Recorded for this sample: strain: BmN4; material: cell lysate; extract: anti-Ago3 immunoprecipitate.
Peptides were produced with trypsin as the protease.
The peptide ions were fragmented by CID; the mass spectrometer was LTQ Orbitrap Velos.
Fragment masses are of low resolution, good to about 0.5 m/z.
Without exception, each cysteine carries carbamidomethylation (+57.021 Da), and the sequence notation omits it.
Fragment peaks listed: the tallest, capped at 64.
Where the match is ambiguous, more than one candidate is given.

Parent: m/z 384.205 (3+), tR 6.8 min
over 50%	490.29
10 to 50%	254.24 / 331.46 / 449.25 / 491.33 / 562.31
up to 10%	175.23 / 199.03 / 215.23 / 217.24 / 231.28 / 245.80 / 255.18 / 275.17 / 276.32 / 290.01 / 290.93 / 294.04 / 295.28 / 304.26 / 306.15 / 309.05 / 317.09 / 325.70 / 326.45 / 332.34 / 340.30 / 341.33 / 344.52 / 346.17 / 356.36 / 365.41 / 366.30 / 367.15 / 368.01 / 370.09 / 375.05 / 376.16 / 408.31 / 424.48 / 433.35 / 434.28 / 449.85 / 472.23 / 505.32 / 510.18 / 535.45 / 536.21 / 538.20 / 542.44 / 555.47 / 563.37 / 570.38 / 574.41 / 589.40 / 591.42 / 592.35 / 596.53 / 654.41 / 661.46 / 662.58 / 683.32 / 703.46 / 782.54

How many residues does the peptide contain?
11 residues long.

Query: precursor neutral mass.
(m/z − 1.00728) × 3 = 1149.593 Da.

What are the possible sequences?
RPPPGGVGEER
Confidence: almost certain, 99%

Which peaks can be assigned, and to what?
304.26 -> y2, 433.35 -> y3, 217.24 -> y3^2, 490.29 -> y4, 245.80 -> y4^2, 703.46 -> y7, 449.25 -> y9^2, 254.24 -> b2, 505.32 -> b5, 562.31 -> b6, 661.46 -> b7, 331.46 -> b7^2, 434.28 -> y3 M+1, 491.33 -> y4 M+1, 563.37 -> b6 M+1, 662.58 -> b7 M+1

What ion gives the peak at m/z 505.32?
The peak at m/z 505.32 comes from b5, that is, the first 5 residues (RPPPG), charge 1+.

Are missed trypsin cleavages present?
No missed cleavages.

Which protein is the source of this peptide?
Agenet-like domain-containing protein (A0A8R2LVM1), residues 407 to 417; the same sequence is also encoded elsewhere (other genes: 5).

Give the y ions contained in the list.
y2, y3, y4, y7 and y9.